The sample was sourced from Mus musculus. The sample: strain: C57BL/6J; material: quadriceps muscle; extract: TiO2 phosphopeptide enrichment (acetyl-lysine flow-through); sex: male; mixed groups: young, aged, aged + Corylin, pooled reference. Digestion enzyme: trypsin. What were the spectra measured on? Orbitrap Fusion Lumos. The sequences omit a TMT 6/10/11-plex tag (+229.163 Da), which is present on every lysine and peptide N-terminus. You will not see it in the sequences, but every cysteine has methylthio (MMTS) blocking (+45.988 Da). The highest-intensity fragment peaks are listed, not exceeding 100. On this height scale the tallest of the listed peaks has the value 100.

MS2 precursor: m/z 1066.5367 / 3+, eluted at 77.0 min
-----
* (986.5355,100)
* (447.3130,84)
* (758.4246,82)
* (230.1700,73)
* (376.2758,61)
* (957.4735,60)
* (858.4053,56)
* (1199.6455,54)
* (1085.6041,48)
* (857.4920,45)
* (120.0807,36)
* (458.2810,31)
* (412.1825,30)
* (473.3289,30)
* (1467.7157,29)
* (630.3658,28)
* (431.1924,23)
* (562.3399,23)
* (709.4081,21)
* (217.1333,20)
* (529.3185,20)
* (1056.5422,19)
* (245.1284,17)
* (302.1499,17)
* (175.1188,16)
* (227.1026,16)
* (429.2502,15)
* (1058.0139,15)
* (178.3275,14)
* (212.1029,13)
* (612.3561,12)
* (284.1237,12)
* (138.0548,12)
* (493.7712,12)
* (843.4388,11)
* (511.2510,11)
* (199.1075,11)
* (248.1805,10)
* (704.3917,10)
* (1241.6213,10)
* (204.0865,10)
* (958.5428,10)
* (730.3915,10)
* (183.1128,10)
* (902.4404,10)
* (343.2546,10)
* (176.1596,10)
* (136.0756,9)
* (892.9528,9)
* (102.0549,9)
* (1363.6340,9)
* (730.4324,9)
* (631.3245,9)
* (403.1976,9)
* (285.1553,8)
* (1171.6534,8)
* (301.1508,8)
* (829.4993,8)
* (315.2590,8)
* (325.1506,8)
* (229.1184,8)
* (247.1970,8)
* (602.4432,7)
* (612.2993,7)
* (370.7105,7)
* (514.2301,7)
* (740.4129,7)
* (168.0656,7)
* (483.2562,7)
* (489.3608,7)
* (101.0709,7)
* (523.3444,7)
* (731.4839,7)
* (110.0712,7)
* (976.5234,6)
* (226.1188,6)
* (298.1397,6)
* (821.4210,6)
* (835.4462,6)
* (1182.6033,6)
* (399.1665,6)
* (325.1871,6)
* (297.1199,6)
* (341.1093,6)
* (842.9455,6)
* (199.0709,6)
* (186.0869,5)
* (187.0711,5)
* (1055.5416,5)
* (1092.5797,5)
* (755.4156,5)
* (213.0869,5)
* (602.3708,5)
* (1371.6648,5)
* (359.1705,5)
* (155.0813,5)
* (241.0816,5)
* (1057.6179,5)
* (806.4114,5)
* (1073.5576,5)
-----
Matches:
1) IDATQVEVNPFGETPEGQVVCFDAK, 99%
Elemental formula: C135[13C]8H223N31[15N]2O45S2 | Mass error: +1.8 ppm | Cleavages seen: 18 of 24 | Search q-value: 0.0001 | Protein: Succinate--CoA ligase [GDP-forming] subunit beta, mitochondrial (Suclg2, Q9Z2I8) | Residues: 236-260 | Organism: Mus musculus | Order not fixed by the main ion series: P10-T14, P15-E16, G17-Q18
Peak assignments: b7 at 986.5355; y2 at 447.3130; b5 at 758.4246; intact tag at 230.1700; y1 at 376.2758; y6 at 957.4735; y5 at 858.4053; b9 at 1199.6455; b8 at 1085.6041; b6 at 857.4920; immonium F at 120.0807; b2 at 458.2810; PEGQ internal at 412.1825; y11 at 1467.7157; b4 at 630.3658; PFGE internal at 431.1924; y3 at 562.3399; y4 at 709.4081; PF-CO internal at 217.1333; b3 at 529.3185; y7 at 1056.5422; PF internal at 245.1284; PFG internal at 302.1499; PE internal at 227.1026; NP internal at 212.1029; b4-H2O at 612.3561; PEG internal at 284.1237; PEGQV internal at 511.2510; TP internal at 199.1075; y9 at 1241.6213; a7 at 958.5428; b1 at 343.2546; immonium E at 102.0549; a5 at 730.4324; GQV internal at 285.1553; a9 at 1171.6534; ATQ internal at 301.1508; a6 at 829.4993; a1 at 315.2590; VE internal at 229.1184; b5-H2O at 740.4129; immonium Q at 101.0709; GQ internal at 186.0869; DA internal at 187.0711; a4 at 602.3708; NPF internal at 359.1705